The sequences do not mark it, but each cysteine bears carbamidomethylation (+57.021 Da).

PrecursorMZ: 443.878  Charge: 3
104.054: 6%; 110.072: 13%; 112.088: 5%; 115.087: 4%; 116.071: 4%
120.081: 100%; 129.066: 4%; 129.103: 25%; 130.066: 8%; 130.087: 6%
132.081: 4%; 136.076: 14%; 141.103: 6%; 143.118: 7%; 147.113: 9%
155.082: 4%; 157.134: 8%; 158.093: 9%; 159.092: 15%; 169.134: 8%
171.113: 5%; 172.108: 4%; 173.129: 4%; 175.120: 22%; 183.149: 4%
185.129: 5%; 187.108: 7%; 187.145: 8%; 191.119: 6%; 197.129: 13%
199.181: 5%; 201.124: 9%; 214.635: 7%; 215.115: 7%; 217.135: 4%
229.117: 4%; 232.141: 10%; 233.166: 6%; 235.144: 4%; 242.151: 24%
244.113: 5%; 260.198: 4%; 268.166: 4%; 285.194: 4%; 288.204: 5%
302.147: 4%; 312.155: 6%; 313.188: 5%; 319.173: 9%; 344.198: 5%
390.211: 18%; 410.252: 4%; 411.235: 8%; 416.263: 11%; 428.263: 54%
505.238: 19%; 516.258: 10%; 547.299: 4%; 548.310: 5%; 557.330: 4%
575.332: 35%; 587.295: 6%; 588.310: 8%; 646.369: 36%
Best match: KFSEWFDASGR (almost certain)
PTMs: none | Formula: C61H84N16O18 | Monoisotopic mass: 1328.6149 Da | Backbone bonds with an ion: 5 of 10 | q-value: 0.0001 | Organism: Neurospora crassa | Neutral mass: 1328.612 Da | Residues the ladder does not order: K1-F6
Fragment matches: 112.088 -> imm R-NH3; 120.081 -> imm F; 158.093 -> y1-NH3; 159.092 -> imm W; 175.120 -> y1; 215.115 -> y2-NH3; 232.141 -> y2; 302.147 -> y3-NH3; 319.173 -> y3; 390.211 -> y4; 505.238 -> y5

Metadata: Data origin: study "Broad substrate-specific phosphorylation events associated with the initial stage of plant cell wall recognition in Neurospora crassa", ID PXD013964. Species of origin: Neurospora crassa. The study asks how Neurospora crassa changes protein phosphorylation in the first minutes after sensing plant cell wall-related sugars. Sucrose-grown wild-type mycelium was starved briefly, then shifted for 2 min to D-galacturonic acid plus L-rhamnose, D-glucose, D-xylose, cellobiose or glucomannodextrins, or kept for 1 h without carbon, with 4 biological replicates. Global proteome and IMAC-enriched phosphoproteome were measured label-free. Conditions of this sample: strain: FGSC 2489; genotype: wild type; medium: Vogel's salts, pre-grown on 2% sucrose; treatment: D-xylose; dose: 2 mM; time: 2 minute. Digestion of the proteins employed trypsin. The instrument in this experiment was Q Exactive.